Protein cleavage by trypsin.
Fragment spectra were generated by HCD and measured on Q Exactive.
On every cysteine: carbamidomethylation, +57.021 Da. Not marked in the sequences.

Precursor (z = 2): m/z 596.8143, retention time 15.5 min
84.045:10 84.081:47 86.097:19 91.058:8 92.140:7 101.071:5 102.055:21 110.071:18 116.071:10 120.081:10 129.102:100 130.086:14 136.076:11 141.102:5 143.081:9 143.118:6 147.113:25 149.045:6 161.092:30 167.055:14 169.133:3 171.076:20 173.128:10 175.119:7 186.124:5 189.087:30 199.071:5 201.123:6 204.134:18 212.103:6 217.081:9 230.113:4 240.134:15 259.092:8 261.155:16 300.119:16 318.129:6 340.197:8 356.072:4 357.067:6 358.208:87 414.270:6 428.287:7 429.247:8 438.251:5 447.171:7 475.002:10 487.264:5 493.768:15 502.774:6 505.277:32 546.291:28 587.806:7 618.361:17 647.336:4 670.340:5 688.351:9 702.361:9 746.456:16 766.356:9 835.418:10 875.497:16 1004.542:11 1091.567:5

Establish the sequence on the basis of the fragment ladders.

The precursor at m/z 596.8143, charge 2+, has a neutral mass of 1191.614 Da.

In the y series, reading runs from the C-terminus and begins at water plus a proton (19.018):
y1 147.113: +128.095 = K
y2 204.134: +57.021 = G
y3 261.155: +57.021 = G
y4 358.208: +97.053 = P
y5 505.277: +147.069 = F
y6 618.361: +113.084 = L/I
y7 746.456: +128.095 = K
y8 875.497: +129.041 = E
y9 1004.542: +129.045 = E
y10 1091.567: +87.025 = S
Mass difference, last y ion to MH+: 101.05 = T

b ladder as read from the N-terminus, with a proton (1.007) as the base:
b2 189.087: +188.080 = possibly G + M, or S + T
b3 318.129: +129.042 = E
b4 447.171: +129.042 = E
b6 688.351: +241.180 = possibly K + L/I
b7 835.418: +147.067 = F

Assigned peptide TSEEKIFPGGK, theoretical mass 1191.614 Da. The masses do not tell L from I, so that choice is not read from the ladders.

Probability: 99%
Explained peaks: {"imm. E-H2O": 84.045, "imm. K-NH3": 84.081, "imm. L/I": 86.097, "imm. E": 102.055, "imm. F": 120.081, "y1-H2O": 129.102, "y1-NH3": 130.086, "y1": 147.113, "a2": 161.092, "b2-H2O": 171.076, "y2-H2O": 186.124, "b2": 189.087, "internal SE-H2O": 199.071, "y2": 204.134, "internal PGG": 212.103, "internal SE": 217.081, "internal EE": 259.092, "y3": 261.155, "b3-H2O": 300.119, "b3": 318.129, "y4-H2O": 340.197, "y4": 358.208, "y8-H2O^2+": 429.247, "y8^2+": 438.251, "b4": 447.171, "y9-H2O^2+": 493.768, "y9^2+": 502.774, "y5": 505.277, "y10^2+": 546.291, "parent-H2O^2+": 587.806, "y6": 618.361, "b6-H2O": 670.340, "b6": 688.351, "y7": 746.456, "b7": 835.418, "y8": 875.497, "y9": 1004.542, "y10": 1091.567}